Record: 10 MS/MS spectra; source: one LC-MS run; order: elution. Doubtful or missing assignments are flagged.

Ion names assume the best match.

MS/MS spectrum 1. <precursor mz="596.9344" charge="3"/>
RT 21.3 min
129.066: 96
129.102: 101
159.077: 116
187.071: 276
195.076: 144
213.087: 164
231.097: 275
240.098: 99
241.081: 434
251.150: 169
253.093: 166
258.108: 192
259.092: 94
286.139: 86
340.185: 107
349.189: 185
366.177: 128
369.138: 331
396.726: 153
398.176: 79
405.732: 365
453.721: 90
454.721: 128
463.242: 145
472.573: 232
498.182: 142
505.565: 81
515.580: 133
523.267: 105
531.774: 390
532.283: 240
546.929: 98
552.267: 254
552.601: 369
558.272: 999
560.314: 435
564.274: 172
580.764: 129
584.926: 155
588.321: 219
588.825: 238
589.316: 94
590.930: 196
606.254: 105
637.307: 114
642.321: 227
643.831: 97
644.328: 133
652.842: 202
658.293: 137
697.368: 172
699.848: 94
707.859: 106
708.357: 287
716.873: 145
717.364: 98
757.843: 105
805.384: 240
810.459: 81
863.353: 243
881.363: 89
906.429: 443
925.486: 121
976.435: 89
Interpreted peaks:
m/z 658.293: y5
m/z 398.176: y6++ +H
m/z 454.721: y7++ +I
m/z 580.764: y9++ +HD
m/z 637.307: y10++ +L
m/z 259.092: b2 +EE
m/z 881.363: b7
m/z 129.102: y1-H2O
m/z 560.314: y5-H3PO4
m/z 697.368: y6-H3PO4
m/z 349.189: y6-H3PO4++
m/z 810.459: y7-H3PO4
m/z 405.732: y7-H3PO4++
m/z 925.486: y8-H3PO4
m/z 463.242: y8-H3PO4++
m/z 531.774: y9-H3PO4++
m/z 588.321: y10-H3PO4++
m/z 652.842: y11-H3PO4++
m/z 716.873: y12-H3PO4++
m/z 241.081: b2-H2O
m/z 369.138: b3-H2O
m/z 498.182: b4-H2O
m/z 863.353: b7-H2O
m/z 976.435: b8-H2O
m/z 231.097: a2
m/z 564.274: p-H3PO4+++
m/z 590.930: p-H2O+++
m/z 240.098: internal EQ-H2O
m/z 251.150: internal LH
m/z 253.093: internal HD
m/z 258.108: internal EQ
m/z 366.177: internal LHD
m/z 588.825: y10-H3PO4++ M+1
Best match: EEQELHDIHSTRS(+79.97)K
Certainty: likely, 70%
Lower-ranked matches: EEQELHDIHST(+79.97)RSK [unlikely, 15%]; EEQELHDIHS(+79.97)TRSK [unlikely, 15%]
Localization is not certain.
Protein match: Neuronal membrane glycoprotein M6-a (Gpm6a, P35802)
Species: Mus musculus

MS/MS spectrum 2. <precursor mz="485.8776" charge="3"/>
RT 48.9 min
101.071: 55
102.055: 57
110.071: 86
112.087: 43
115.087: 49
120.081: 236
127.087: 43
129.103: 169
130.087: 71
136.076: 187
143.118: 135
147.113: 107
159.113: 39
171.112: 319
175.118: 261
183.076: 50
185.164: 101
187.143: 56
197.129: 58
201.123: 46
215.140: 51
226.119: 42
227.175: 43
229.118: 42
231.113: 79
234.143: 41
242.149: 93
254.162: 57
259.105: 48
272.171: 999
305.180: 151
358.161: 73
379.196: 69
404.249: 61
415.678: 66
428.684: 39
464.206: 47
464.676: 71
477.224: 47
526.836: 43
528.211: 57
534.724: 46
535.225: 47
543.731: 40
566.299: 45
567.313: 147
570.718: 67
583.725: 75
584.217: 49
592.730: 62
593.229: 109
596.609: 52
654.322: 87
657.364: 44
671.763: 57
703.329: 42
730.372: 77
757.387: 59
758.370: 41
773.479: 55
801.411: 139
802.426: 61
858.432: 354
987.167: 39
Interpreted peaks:
m/z 175.118: y1 +R
m/z 272.171: y2 +P
m/z 528.211: y8++
m/z 671.763: y11++ +TAD
m/z 215.140: b2 +LT
m/z 535.225: b9++
m/z 592.730: b10++ +D
m/z 254.162: y2-H2O
m/z 197.129: b2-H2O
m/z 583.725: b10-H2O++
m/z 584.217: b10-NH3++
m/z 187.143: a2
m/z 112.087: imm R-NH3
m/z 120.081: imm F
Best match: LTADFRDDPDPR and a calcium ion in place of two protons (+37.947 Da), position not fixed by the fragments
Certainty: probable, 90%
Lower-ranked matches: none close
Protein match: Aspartate aminotransferase, cytoplasmic (Got1, P05201)
Species: Mus musculus

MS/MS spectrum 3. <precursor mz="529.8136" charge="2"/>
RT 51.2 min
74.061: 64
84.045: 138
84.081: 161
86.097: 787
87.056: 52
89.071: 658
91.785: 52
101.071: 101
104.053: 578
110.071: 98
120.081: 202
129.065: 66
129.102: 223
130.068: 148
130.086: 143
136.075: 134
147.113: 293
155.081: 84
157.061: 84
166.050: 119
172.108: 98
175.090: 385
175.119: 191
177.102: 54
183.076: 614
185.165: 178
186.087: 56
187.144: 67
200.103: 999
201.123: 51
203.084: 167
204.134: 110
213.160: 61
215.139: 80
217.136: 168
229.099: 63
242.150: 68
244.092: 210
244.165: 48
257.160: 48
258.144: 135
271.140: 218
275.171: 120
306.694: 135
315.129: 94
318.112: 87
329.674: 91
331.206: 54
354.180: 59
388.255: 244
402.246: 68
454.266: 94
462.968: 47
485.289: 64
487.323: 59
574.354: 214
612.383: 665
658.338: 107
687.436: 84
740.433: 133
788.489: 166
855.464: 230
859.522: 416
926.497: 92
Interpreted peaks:
m/z 147.113: y1 +K
m/z 275.171: y2 +Q
m/z 388.255: y3 +L
m/z 487.323: y4 +V
m/z 574.354: y5 +S
m/z 687.436: y6 +I
m/z 788.489: y7 +T
m/z 859.522: y8 +A
m/z 200.103: b2 +AQ
m/z 271.140: b3 +A
m/z 129.102: y1-H2O
m/z 130.086: y1-NH3
m/z 257.160: y2-H2O
m/z 258.144: y2-NH3
m/z 485.289: y9-H2O++
m/z 183.076: b2-NH3
m/z 354.180: b4-H2O
m/z 172.108: a2
m/z 185.165: internal VL-CO
m/z 187.144: internal TI-CO
m/z 201.123: internal IS
m/z 213.160: internal VL
m/z 215.139: internal TI
m/z 242.150: internal LQ
m/z 74.061: imm T
m/z 84.045: imm Q-NH3
m/z 84.081: imm K-NH3
m/z 86.097: imm L/I
m/z 101.071: imm Q
Best match: AQATISVLQK
Certainty: confident, 99%
Lower-ranked matches: none close
Backbone bonds with an ion: 8 of 9
Protein match: Neuroplastin (Nptn, P97300)
Species: Mus musculus

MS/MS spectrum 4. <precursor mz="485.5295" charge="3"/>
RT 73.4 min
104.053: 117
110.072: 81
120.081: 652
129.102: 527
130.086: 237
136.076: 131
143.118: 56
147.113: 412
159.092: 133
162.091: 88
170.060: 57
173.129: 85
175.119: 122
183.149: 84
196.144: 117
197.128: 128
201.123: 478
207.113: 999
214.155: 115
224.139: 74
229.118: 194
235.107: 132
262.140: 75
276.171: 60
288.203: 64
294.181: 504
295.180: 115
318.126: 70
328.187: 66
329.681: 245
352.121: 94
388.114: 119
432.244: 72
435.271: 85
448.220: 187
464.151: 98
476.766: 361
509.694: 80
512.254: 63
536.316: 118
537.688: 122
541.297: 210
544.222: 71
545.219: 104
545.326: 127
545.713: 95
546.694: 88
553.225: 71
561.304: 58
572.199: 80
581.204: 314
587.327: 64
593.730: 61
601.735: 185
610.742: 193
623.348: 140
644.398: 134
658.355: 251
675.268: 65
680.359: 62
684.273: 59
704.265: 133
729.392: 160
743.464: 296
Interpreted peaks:
m/z 147.113: y1 +K
m/z 294.181: y2 +F
m/z 680.359: y6
m/z 553.225: y10++
m/z 610.742: y11++ +D
m/z 684.273: y12++ +F
m/z 235.107: b2 +SF
m/z 129.102: y1-H2O
m/z 130.086: y1-NH3
m/z 276.171: y2-H2O
m/z 544.222: y10-H2O++
m/z 601.735: y11-H2O++
m/z 675.268: y12-H2O++
m/z 207.113: a2
m/z 120.081: imm F
Best match: SFDANSDGTLDFK and a calcium ion in place of two protons (+37.947 Da), position not fixed by the fragments
Certainty: probable, 90%
Lower-ranked matches: none close
Protein match: Recoverin (Rcvrn, P34057)
Species: Mus musculus

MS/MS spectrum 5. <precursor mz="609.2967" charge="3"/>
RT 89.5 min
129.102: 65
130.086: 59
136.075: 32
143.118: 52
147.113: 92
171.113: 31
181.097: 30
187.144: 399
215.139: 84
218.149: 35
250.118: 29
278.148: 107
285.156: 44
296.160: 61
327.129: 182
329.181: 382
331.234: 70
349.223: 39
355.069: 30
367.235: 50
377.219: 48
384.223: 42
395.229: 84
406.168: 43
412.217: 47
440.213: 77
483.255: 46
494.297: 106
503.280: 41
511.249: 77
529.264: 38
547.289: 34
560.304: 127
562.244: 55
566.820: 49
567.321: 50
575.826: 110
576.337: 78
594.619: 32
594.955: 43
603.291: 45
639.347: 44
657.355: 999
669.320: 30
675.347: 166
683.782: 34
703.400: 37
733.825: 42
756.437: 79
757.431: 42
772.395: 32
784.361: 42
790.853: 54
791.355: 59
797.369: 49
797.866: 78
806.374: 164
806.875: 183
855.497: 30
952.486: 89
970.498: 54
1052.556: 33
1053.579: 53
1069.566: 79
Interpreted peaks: no ion series assigned
Best match: unidentified

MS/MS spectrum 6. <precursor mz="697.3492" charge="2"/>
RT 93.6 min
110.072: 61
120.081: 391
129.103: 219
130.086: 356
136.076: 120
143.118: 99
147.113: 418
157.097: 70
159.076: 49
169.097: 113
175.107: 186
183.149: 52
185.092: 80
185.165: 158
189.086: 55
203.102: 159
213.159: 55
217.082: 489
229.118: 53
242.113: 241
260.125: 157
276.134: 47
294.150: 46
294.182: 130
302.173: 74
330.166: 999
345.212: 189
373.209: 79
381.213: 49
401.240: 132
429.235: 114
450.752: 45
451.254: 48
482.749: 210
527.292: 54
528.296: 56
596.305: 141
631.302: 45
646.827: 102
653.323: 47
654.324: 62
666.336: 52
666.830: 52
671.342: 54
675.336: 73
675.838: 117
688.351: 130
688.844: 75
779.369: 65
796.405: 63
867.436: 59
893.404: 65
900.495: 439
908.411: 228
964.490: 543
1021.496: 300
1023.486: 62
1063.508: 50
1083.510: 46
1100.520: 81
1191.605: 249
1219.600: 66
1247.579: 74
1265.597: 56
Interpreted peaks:
m/z 147.113: y1 +K
m/z 294.182: y2 +F
m/z 381.213: y3 +S
m/z 908.411: y7
m/z 1021.496: y8 +I
m/z 1191.605: y10 +GI
m/z 596.305: y10++
m/z 646.827: y11++ +T
m/z 203.102: b2 +TT
m/z 260.125: b3 +G
m/z 373.209: b4 +I
m/z 1100.520: b10
m/z 1247.579: b11 +F
m/z 129.103: y1-H2O
m/z 130.086: y1-NH3
m/z 185.092: b2-H2O
m/z 242.113: b3-H2O
m/z 1083.510: b10-NH3
m/z 175.107: a2
m/z 345.212: a4
m/z 1219.600: a11
m/z 688.351: p-H2O++
m/z 688.844: p-NH3++
m/z 120.081: imm F
Best match: TTGIIETQFSFK with a sodium ion in place of a proton (+21.982 Da); the site is not settled
Certainty: probable, 90%
Lower-ranked matches: none close

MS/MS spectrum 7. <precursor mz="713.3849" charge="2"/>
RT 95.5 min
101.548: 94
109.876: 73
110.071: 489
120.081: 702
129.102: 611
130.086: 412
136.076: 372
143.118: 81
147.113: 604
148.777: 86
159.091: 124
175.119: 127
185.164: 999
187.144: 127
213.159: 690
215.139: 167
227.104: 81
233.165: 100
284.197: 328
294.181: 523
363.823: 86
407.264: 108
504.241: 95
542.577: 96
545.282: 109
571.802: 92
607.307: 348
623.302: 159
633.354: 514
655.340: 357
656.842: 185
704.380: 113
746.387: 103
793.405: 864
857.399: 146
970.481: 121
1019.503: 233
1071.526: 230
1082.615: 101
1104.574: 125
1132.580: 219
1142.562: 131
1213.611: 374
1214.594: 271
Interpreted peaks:
m/z 147.113: y1 +K
m/z 294.181: y2 +F
m/z 407.264: y3 +L
m/z 633.354: y5 +PE
m/z 857.399: y7 +SD(+21.98)
m/z 970.481: y8 +L
m/z 1071.526: y9 +T
m/z 1142.562: y10 +A
m/z 1213.611: y11 +A
m/z 607.307: y11++
m/z 656.842: y12++ +V
m/z 213.159: b2 +IV
m/z 284.197: b3 +A
m/z 793.405: b8
m/z 1019.503: b10 +PE
m/z 1132.580: b11 +L
m/z 129.102: y1-H2O
m/z 130.086: y1-NH3
m/z 185.164: a2
m/z 704.380: p-H2O++
m/z 187.144: internal TL-CO
m/z 215.139: internal TL
m/z 227.104: internal PE
m/z 120.081: imm F
Best match: IVAATLSDPELFK plus a sodium ion in place of a proton (+21.982 Da), site not determined
Certainty: probable, 90%
Lower-ranked matches: none close
Protein match: Aspartate aminotransferase, cytoplasmic (Got1, P05201)
Species: Mus musculus

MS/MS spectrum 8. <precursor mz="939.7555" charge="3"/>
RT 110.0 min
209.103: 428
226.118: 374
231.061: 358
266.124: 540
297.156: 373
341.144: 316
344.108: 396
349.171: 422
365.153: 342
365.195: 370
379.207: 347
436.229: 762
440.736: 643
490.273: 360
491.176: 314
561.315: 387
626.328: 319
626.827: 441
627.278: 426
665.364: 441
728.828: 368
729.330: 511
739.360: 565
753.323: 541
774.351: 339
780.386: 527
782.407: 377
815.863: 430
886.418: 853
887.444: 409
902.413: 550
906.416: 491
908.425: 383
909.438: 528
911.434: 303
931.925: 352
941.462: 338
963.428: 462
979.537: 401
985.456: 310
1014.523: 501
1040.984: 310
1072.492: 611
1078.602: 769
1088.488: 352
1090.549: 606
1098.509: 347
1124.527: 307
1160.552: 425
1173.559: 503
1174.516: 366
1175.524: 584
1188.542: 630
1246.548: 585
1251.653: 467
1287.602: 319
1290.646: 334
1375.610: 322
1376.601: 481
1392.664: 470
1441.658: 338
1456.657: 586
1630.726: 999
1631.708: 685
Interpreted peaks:
m/z 665.364: y6
m/z 780.386: y7 +D
m/z 909.438: y8 +E
m/z 1072.492: y9 +Y
m/z 1173.559: y10 +T
m/z 1287.602: y11 +N
m/z 1441.658: y13 +GP
m/z 266.124: b2 +(+57.02)-AH
m/z 379.207: b3 +L
m/z 739.360: b6 +SIC(+57.02)
m/z 886.418: b7 +F
m/z 1098.509: b9 +PD
m/z 1376.601: b11 +YD
m/z 561.315: b5-H2O
m/z 491.176: internal PDYD
Best match: (+57.02)-AHLSIC(+57.02)FPDYDGPNTYEDAGNYIK
Certainty: possible, 50%
Lower-ranked matches: AH(+57.02)LSIC(+57.02)FPDYDGPNTYEDAGNYIK [unlikely, 20%]
Localization is not certain.

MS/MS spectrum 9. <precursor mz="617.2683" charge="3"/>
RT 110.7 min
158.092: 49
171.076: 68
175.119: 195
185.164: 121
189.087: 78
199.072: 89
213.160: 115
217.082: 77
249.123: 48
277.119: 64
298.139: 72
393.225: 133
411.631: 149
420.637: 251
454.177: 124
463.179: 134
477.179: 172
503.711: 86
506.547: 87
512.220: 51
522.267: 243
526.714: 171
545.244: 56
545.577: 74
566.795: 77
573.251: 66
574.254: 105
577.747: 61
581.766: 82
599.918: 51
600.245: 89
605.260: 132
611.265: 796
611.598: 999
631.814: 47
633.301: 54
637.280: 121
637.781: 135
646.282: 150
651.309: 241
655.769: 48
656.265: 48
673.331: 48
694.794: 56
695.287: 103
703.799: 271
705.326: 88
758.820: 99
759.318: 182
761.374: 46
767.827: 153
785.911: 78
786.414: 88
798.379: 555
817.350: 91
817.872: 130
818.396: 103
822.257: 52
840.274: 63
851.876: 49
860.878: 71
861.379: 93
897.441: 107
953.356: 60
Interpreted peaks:
m/z 175.119: y1 +R
m/z 393.225: y3 +FA
m/z 522.267: y4 +E
m/z 651.309: y5 +E
m/z 798.379: y6 +F
m/z 897.441: y7 +V
m/z 646.282: y10++ +E(+37.95)NL
m/z 703.799: y11++ +D
m/z 767.827: y12++ +Q
m/z 512.220: y12+++
m/z 545.244: y13+++ +V
m/z 860.878: y14++ +S
m/z 574.254: y14+++
m/z 217.082: b2 +ES
m/z 840.274: b7
m/z 953.356: b8 +L
m/z 158.092: y1-NH3
m/z 633.301: y5-H2O
m/z 637.280: y10-H2O++
m/z 694.794: y11-H2O++
m/z 695.287: y11-NH3++
m/z 758.820: y12-H2O++
m/z 759.318: y12-NH3++
m/z 851.876: y14-H2O++
m/z 199.072: b2-H2O
m/z 298.139: b3-H2O
m/z 822.257: b7-H2O
m/z 189.087: a2
m/z 611.265: p-H2O+++
m/z 611.598: p-NH3+++
m/z 185.164: internal LV-CO
m/z 213.160: internal LV
m/z 249.123: internal FE-CO
m/z 277.119: internal FE
m/z 545.577: y13+++ M+1
m/z 637.781: y10-H2O++ M+1
m/z 861.379: y14++ M+1
Best match: ESVQDENLVFEEFAR plus a calcium ion in place of two protons (+37.947 Da), site not determined
Certainty: probable, 90%
Lower-ranked matches: none close
Protein match: S-arrestin (Sag, P20443)
Species: Mus musculus

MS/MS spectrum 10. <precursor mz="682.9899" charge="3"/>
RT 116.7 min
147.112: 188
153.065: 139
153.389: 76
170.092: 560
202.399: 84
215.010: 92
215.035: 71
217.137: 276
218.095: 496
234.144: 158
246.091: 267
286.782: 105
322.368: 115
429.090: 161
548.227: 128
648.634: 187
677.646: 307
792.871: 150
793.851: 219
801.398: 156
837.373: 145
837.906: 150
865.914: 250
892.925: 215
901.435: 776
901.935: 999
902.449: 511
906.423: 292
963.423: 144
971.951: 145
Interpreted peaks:
m/z 147.112: y1 +K
m/z 234.144: y2 +S
m/z 801.398: y13++
m/z 865.914: y14++ +E
m/z 901.435: y15++ +A
m/z 246.091: b2 +NM
m/z 892.925: y15-NH3++
m/z 218.095: a2
m/z 901.935: y15++ M+1
Best match: NMAEQIIQEIYSQVQSK and a potassium ion in place of a proton (+37.956 Da), position not fixed by the fragments
Certainty: possible, 40%
Lower-ranked matches: none close

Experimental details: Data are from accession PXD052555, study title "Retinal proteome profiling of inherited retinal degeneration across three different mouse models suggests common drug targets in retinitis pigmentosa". Derived from Mus musculus. Conditions of this sample: material: retina; genotype: wild type; health: healthy; time: postnatal day 38; setting: dark rearing to postnatal day 28, then cyclic light rearing for 9 days; sex: female. Digestion of the proteins employed trypsin. Measured on Q Exactive (HCD).